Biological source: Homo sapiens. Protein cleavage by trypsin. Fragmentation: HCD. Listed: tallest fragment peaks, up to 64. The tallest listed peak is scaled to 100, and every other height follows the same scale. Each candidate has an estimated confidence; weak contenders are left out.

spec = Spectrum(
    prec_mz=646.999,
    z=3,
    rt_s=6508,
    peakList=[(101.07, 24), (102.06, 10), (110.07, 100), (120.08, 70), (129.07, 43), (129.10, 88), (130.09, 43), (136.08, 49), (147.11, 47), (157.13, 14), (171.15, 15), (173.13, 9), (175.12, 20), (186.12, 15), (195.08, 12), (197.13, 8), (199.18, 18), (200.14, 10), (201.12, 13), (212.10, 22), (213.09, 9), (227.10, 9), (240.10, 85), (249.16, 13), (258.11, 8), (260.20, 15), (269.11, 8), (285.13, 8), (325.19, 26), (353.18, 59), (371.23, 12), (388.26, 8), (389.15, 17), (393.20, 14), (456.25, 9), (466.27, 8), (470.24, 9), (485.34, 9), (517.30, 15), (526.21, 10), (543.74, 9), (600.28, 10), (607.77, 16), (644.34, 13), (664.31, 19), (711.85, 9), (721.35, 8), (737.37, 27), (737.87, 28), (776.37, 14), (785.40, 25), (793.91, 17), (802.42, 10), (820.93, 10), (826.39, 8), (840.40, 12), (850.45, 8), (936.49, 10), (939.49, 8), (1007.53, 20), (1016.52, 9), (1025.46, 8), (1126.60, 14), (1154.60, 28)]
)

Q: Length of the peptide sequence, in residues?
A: 16 residues.

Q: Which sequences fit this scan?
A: [Gln->pyro-Glu]-QQLLADRQAFHMEQLK - near certain

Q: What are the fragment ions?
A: {"y1": 147.11, "y2": 260.20, "y3": 388.26, "y4": 517.30, "y6": 785.40, "y6^2": 393.20, "y10^2": 644.34, "y12^2": 737.37, "y13^2": 793.91, "y14^2": 850.45, "b2": 240.10, "b3": 353.18, "b4": 466.27, "b8": 936.49, "b9": 1007.53, "b10": 1154.60, "b12^2": 711.85, "b13^2": 776.37, "b14^2": 840.40, "y1-H2O": 129.10, "y1-NH3": 130.09, "y3-NH3": 371.23, "a2": 212.10, "a3": 325.19, "a10": 1126.60, "internal EQ": 258.11, "internal HM": 269.11, "internal FH": 285.13, "internal MEQ": 389.15, "internal HMEQ": 526.21, "immonium Q": 101.07, "immonium E": 102.06, "immonium H": 110.07, "immonium F": 120.08, "y12^2+i": 737.87}

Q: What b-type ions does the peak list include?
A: b2, b3, b4, b8, b9, b10, b12, b13 and b14.

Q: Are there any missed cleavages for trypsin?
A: Number missed: 1, directly after R7.